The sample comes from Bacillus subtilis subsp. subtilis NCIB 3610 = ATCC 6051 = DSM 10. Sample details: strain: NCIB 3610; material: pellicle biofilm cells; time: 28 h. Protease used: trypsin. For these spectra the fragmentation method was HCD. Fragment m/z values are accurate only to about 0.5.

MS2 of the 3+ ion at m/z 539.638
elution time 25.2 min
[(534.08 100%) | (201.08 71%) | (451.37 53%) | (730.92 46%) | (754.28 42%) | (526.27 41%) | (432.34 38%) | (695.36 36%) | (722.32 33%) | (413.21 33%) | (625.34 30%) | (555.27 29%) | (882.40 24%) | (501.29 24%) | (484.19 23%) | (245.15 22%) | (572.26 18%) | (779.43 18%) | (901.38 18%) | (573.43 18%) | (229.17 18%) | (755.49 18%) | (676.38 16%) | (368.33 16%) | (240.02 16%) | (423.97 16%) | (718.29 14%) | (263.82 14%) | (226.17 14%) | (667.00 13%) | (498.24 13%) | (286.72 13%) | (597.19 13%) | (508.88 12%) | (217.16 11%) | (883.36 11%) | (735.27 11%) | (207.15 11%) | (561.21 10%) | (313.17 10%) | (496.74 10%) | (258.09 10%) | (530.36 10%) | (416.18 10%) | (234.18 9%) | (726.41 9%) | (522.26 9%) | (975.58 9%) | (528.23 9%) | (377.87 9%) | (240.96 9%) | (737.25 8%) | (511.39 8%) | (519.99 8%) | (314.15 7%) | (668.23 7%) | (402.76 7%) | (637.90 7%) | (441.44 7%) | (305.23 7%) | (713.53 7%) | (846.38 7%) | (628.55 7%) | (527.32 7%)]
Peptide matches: {"RQQLVEQYAGIRR": "99%"}
Modifications: none; Chemical formula: C69H117N25O20; Bonds covered: 10 of 12; Protein match: Small ribosomal subunit protein uS14A (rpsN2, O31587); Protein positions: 13-25; Stretches of unproven order: G10-R12
Fragment assignments:
207.15	b3^2
263.82	b4^2
286.72	y5^2
313.17	y2-18 or b5^2
368.33	y6^2
377.87	b6^2
413.21	b3
432.34	y7^2
496.74	y8^2
498.24	a4
501.29	y4
526.27	b4
527.32	b4 isotope
555.27	y5-17
572.26	y5
625.34	b5
667.00	y11^2
722.32	b12^2
730.92	y12^2
754.28	b6
846.38	y7-17
882.40	b7
883.36	b7 isotope